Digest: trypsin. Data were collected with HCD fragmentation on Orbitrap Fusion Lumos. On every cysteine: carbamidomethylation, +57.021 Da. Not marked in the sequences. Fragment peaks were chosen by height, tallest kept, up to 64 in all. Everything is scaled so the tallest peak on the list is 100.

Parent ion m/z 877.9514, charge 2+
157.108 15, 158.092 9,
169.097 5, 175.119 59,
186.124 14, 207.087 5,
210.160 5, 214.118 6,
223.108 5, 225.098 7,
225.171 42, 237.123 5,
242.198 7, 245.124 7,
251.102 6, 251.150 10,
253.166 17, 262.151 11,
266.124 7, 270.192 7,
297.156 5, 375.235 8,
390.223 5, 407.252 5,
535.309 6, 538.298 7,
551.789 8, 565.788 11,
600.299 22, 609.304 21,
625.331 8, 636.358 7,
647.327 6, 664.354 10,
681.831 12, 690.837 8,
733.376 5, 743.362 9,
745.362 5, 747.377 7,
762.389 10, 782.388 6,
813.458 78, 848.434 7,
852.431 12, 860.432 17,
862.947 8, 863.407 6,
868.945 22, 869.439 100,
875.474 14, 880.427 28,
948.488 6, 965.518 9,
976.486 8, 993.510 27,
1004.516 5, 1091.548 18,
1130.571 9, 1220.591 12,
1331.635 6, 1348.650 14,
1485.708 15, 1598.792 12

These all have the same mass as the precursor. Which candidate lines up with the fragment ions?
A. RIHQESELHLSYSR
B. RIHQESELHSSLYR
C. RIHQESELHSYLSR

Candidate C.

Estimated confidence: 0.99
Explained peaks: 869.439 [prec-NH3 2+]; 175.119 [y1]; 880.427 [b7]; 993.510 [b8]; 600.299 [b10-H2O 2+]; 868.945 [prec-H2O 2+]; 609.304 [b10 2+]; 1091.548 [y9]; 253.166 [b2-NH3]; 157.108 [y1-H2O]; 1485.708 [y12]; 875.474 [y7]; 1348.650 [y11]; 681.831 [b11-H2O 2+]; 852.431 [a7]; 1598.792 [y13]; 1220.591 [y10]; 565.788 [b9 2+]; 262.151 [y2]; 251.150 [int IH]; 762.389 [y6]; 664.354 [b5]; 743.362 [y12 2+]; 1130.571 [b9]; 158.092 [y1-NH3]; 965.518 [a8]; 375.235 [y3]; 690.837 [b11 2+]; 625.331 [y5]; 976.486 [b8-NH3]; 538.298 [y4]; 266.124 [int HQ]; 225.098 [int HS]; 242.198 [a2]; 245.124 [y2-NH3]; 747.377 [b12 2+]; 636.358 [a5]; 270.192 [b2]; 863.407 [b7-NH3]; 782.388 [b13-NH3 2+]; 647.327 [b5-NH3]; 535.309 [b4]; 251.102 [int SY]; 733.376 [b6-H2O]; 407.252 [b3]; 390.223 [b3-NH3]; 223.108 [int SY-CO]; 207.087 [int HS-H2O]; 1004.516 [y8]; 745.362 [y6-NH3]